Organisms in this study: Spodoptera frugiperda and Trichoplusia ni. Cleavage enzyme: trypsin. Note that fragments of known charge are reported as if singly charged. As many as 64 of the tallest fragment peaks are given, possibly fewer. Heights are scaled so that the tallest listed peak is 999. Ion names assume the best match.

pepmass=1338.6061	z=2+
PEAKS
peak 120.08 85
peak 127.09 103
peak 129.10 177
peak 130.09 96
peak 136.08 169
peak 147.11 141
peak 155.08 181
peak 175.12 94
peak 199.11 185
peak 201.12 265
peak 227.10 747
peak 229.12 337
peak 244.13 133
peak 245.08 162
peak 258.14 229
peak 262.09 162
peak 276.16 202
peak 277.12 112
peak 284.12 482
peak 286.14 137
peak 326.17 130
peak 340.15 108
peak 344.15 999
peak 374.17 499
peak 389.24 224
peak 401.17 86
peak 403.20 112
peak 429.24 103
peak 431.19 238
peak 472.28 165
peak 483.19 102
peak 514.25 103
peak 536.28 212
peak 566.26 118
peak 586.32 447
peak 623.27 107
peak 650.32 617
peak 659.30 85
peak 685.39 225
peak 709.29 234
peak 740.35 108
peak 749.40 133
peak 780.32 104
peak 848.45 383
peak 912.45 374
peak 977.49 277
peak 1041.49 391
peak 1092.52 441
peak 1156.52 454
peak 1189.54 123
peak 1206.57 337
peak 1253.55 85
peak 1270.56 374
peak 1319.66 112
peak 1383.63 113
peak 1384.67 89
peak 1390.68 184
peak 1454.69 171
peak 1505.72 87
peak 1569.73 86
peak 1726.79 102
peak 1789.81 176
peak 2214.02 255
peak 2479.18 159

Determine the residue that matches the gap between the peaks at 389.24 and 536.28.
Gap of 147.04 observed, consistent with residue mass 147.04 for methionine (M) with oxidation.

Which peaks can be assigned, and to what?
ion	m/z
y1	147.11
y2	276.16
y3	389.24
y4	536.28
y5	650.32
y7	912.45
y8	1041.49
y9	1156.52
y10	1270.56
y12	1454.69
y13	1569.73
y15	1789.81
b2	229.12
b3	344.15
b5	514.25
b7	740.35
y1-H2O	129.10
y1-NH3	130.09
y2-H2O	258.14
y4-CH4SO	472.28
y5-CH4SO	586.32
y6-CH4SO	685.39
y7-CH4SO	848.45
y8-CH4SO	977.49
y9-CH4SO	1092.52
y10-CH4SO	1206.57
y10-NH3	1253.55
y11-CH4SO	1319.66
y13-CH4SO	1505.72
a2	201.12
int(GP-CO)	127.09
int(GP)	155.08
int(PE-CO)	199.11
int(PE)	227.10
int(ED)	245.08
int(NM(ox))	262.09
int(EF)	277.12
int(GPE)	284.12
int(DLG)	286.14
int(PEF)	374.17
int(GPEF)	431.19
int(FGYD)	483.19
int(PEFGYD)	709.29
immonium F	120.08
immonium Y	136.08

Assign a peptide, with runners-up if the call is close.
VEDLGPEFGYDALNN(deam)EYVNM(ox)IEK
Certainty: very high, 98%
Other candidates: none

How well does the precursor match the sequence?
The calculated m/z is 1338.6047, so the error is +1.0 ppm.

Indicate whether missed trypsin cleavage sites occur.
None.

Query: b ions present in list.
b2, b3, b5 and b7.